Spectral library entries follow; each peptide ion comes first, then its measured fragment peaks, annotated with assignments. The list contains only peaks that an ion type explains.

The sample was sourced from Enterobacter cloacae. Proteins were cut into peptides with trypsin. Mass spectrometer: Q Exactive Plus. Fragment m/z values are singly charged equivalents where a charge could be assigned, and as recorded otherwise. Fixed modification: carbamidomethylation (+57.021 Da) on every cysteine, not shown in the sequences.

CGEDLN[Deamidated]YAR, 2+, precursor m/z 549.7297
84.045[10] [immonium E-H2O]
86.097[100] [immonium L/I]
102.056[21] [immonium E]
133.044[63] [a1]
136.076[68] [immonium Y]
158.093[7] [y1-NH3]
175.120[50] [y1]
190.065[21] [a2]
218.060[41] [b2]
246.157[14] [y2]
347.104[26] [b3]
409.221[78] [y3]
462.130[15] [b4]
524.248[90] [y4]
637.333[51] [y5]
752.364[43] [y6]
881.398[24] [y7]
938.426[21] [y8]
Match confidence: almost certain, 99%